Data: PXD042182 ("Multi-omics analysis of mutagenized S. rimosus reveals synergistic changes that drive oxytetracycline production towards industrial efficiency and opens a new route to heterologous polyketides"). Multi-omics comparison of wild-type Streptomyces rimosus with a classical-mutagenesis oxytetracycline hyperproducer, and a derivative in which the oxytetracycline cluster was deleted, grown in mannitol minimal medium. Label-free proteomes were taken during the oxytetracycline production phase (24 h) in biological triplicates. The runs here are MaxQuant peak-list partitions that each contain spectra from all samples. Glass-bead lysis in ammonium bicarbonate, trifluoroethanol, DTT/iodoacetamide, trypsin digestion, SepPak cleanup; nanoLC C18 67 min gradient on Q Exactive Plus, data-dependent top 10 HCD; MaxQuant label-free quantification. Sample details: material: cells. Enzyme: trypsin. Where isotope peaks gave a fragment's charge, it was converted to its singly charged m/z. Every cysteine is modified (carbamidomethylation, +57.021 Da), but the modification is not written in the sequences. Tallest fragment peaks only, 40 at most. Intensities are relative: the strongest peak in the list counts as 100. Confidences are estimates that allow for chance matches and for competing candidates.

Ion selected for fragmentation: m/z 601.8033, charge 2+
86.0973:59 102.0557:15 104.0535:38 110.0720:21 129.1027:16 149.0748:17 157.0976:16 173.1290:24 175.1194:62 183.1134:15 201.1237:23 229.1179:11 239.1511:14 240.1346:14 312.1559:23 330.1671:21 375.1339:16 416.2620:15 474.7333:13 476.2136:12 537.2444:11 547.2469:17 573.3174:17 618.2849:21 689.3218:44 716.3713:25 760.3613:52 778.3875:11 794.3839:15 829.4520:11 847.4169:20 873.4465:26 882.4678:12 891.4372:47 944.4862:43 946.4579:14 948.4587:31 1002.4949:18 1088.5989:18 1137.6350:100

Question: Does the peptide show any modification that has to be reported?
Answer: No reportable modification.

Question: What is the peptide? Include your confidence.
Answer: LSELAAAAGEDR
How sure: near certain
Also possible: -

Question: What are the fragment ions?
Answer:
86.0973,imm. L/I
102.0557,imm. E
173.1290,a2
175.1194,y1
183.1134,b2-H2O
201.1237,b2
312.1559,b3-H2O
330.1671,b3
476.2136,y4
547.2469,y5
618.2849,y6
689.3218,y7
760.3613,y8
873.4465,y9
1002.4949,y10

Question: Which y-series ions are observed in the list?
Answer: y1, y4, y5, y6, y7, y8, y9 and y10.

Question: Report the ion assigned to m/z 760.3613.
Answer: m/z 760.3613: y8, the last 8 residues (AAAAGEDR), charge 1+.

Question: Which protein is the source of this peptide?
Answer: HTH-type transcriptional regulator RhmR (rhmR, A0ABY3YY42), residues 68 to 79.